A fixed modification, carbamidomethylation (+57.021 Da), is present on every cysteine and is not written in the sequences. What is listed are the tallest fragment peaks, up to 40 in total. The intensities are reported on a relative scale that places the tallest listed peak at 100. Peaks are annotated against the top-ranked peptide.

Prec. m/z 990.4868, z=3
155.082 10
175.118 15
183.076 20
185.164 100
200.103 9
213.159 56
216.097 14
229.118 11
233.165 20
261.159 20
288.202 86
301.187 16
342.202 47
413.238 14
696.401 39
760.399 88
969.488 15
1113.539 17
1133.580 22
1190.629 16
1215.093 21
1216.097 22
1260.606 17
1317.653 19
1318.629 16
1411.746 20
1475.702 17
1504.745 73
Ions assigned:
ion	m/z
y1 +R	175.12
y2 +L	288.20
y6	760.40
y9 +NMK	1133.58
y16 2+	969.49
y21 2+	1215.09
b2 +LV	213.16
b3 +E	342.20
b4 +A	413.24
y6-CH4SO	696.40
a2	185.16
internal AQ	200.10
internal QS	216.10
internal VE	229.12
Proposed peptide: LVEAQSAMAMLTTFNEVNMKPIM[+15.9949]DLR
Probability: 90%
Elemental formula: C127H213N33O40S4
Theoretical neutral mass: 2968.4530 Da
Error: -4.9 ppm
Bond coverage: 9 of 25
From protein: Dihydrolipoyllysine-residue succinyltransferase component of 2-oxoglutarate dehydrogenase complex (sucB, Q9I3D2)
Residues whose order the peaks leave open: L1-V2, S6-M10, L11-V17, N18-K20, P21-D24

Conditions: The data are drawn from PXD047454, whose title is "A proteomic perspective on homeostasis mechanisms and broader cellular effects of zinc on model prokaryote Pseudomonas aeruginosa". Biological source: Pseudomonas aeruginosa PAO1. Recorded for this sample: material: cells; medium: M9 minimal medium; time: 16 h (mid-log phase). The sample was digested using trypsin. Run on Q Exactive.